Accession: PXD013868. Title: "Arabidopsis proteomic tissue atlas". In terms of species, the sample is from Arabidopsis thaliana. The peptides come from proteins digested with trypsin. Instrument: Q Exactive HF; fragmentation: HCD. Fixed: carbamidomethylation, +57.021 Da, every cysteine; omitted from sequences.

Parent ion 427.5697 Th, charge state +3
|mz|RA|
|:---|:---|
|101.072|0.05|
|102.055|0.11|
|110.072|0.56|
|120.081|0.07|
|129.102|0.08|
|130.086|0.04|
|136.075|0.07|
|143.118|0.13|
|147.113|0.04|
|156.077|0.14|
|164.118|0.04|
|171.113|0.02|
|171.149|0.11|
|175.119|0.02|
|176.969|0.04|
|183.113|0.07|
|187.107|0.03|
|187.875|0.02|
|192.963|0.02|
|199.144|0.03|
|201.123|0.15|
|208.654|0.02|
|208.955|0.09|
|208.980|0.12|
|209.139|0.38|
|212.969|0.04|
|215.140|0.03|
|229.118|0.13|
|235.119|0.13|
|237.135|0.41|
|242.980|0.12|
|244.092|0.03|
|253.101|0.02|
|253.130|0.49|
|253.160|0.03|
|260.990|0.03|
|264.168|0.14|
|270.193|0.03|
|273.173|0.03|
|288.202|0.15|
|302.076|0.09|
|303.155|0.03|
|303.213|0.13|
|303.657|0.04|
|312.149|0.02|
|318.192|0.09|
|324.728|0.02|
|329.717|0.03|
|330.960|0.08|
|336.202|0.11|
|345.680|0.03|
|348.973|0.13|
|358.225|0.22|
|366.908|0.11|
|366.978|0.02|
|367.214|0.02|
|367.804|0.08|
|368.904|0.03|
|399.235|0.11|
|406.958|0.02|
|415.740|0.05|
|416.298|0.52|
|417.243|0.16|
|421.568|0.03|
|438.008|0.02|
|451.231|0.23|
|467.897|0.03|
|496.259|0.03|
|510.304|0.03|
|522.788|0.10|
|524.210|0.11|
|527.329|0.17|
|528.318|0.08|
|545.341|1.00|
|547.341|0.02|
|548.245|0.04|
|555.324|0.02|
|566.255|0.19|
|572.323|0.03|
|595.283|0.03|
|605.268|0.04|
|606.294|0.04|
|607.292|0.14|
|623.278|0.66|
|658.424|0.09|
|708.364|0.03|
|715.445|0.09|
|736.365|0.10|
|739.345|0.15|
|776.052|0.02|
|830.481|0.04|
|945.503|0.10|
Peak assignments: 545.341: y4; 623.278: b6; 110.072: Imm-H; 416.298: y3; 237.135: b2; 209.139: a2; 451.231: b4; 358.225: y6++; 566.255: b5; 527.329: y4-H2O; 264.168: y4-H2O++; 143.118: internal-GL-CO; 303.213: y2; 102.055: Imm-E; 171.149: internal-VV-CO; 336.202: b3; 399.235: internal-ELR; 522.788: y9++; 945.503: y8; 736.365: b7; 318.192: b3-H2O; 715.445: y6; 658.424: y5; 528.318: y4-NH3; 129.102: y1-H2O; 415.740: y7++; 130.086: y1-NH3; 605.268: b6-H2O; 147.113: y1; 830.481: y7; 548.245: b5-H2O; 273.173: y4++; 572.323: y10++; 199.144: internal-VV; 595.283: a6; 708.364: a7; 270.193: internal-LR; 329.717: y5++; 421.568: prec-H2O+++; 312.149: b6++; 208.654: y3++; 171.113: internal-GL
Peptide: HVVDDGLELRK (high)
Share of listed intensity explained: 64% | Bond coverage: 10 of 10 | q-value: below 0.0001 | Observed mass: 1279.687 Da | Residues whose order the peaks leave open: none